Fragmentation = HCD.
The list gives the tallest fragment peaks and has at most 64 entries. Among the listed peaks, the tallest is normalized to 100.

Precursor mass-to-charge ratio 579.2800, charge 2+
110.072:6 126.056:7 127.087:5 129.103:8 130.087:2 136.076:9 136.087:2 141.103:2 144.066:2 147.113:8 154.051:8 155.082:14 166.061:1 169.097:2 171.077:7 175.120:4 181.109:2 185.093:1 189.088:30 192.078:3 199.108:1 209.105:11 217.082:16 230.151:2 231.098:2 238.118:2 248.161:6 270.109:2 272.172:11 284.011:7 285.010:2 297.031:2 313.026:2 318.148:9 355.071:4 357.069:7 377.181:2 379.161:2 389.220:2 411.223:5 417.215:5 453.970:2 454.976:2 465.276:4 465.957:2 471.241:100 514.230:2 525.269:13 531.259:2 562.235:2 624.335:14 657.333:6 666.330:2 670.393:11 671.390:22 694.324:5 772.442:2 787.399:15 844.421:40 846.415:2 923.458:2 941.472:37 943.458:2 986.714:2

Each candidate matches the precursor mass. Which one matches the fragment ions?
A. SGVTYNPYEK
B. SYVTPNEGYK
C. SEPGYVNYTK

C, sequence SEPGYVNYTK. In terms of matched b and y ions, the counts are 1 for A, 1 for B and 10 for C.

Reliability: 0.99
Annotation: 127.087 int. PG-CO; 129.103 y1-H2O; 130.087 y1-NH3; 136.076 imm(Y); 147.113 y1; 155.082 int. PG; 189.088 a2; 217.082 b2; 230.151 y2-H2O; 248.161 y2; 318.148 int. PGY; 377.181 int. YVN; 379.161 int. NYT; 411.223 y3; 417.215 int. PGYV; 471.241 y8++; 525.269 y4; 531.259 int. PGYVN; 624.335 y5; 694.324 int. PGYVNY; 787.399 y6; 844.421 y7; 923.458 y8-H2O; 941.472 y8